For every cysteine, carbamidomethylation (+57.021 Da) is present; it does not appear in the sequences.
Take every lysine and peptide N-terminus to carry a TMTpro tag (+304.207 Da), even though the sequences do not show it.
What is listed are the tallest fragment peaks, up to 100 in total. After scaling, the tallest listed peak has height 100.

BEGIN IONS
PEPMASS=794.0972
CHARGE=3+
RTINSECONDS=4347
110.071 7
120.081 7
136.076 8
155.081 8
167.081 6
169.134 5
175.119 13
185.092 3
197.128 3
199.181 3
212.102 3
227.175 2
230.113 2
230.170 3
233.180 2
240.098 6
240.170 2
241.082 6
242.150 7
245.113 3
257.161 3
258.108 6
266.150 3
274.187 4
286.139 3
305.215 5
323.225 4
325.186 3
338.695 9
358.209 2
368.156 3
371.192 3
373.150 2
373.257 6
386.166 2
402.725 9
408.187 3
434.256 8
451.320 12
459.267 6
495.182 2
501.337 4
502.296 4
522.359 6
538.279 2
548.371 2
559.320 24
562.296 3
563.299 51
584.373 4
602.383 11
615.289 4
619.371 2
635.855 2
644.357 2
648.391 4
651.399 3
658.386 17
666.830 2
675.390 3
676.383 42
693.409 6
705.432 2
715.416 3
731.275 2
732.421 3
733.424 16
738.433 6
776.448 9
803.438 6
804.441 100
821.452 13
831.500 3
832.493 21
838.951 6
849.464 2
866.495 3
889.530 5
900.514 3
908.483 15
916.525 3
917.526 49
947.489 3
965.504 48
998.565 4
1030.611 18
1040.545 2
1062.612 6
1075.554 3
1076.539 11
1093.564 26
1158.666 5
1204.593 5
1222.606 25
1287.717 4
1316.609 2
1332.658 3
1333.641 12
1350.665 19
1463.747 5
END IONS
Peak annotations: 136.076 [immonium Y]; 175.119 [y1]; 199.181 [internal-LL-28]; 227.175 [internal-LL]; 230.113 [internal-QE-28]; 240.098 [internal-QE-18]; 242.150 [internal-LQ]; 257.161 [y2-17]; 258.108 [internal-QE]; 274.187 [y2]; 286.139 [internal-VGE]; 305.215 [intact tag]; 368.156 [internal-QEQ-18]; 371.192 [internal-ELQ]; 373.257 [y3]; 386.166 [internal-QEQ]; 434.256 [b1]; 502.296 [y4]; 538.279 [y10-18^2]; 559.320 [y5]; 563.299 [b2]; 648.391 [a3]; 658.386 [y6]; 666.830 [y12-18^2]; 676.383 [b3]; 776.448 [a4]; 803.438 [y7-18]; 804.441 [b4]; 821.452 [y7]; 889.530 [a5]; 908.483 [y8]; 917.526 [b5]; 947.489 [y9-18]; 965.504 [y9]; 1030.611 [b6]; 1075.554 [y10-18]; 1076.539 [y10-17]; 1093.564 [y10]; 1158.666 [b7]; 1204.593 [y11-18]; 1222.606 [y11]; 1287.717 [b8]; 1332.658 [y12-18]; 1333.641 [y12-17]; 1350.665 [y12]; 1463.747 [y13]
Ranked matches: {"EELQLLQEQGSYVGEVVR": 0.99}
Calculated monoisotopic mass: 2379.2606 Da
Precursor error: +3.8 ppm
Matched intensity: 71%
Backbone bonds with an ion: 17 of 17
Protein: 26S proteasome regulatory subunit 8 (PSMC5, P62195)
Taxon: Homo sapiens
Order not shown by the fragments: none

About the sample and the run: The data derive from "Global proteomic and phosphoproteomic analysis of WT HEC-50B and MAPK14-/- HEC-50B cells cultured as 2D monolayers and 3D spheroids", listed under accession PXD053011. Sample organism: Homo sapiens. Sample details: strain: HEC-50B; material: cells; time: 12 days culture; extract: phosphopeptides (Fe-NTA enrichment); mixed conditions: wild type and MAPK14 knockout, 2D monolayer and 3D spheroid; fraction: 1. Proteins were digested with trypsin. Acquisition details: instrument Orbitrap Exploris 480, fragmentation HCD.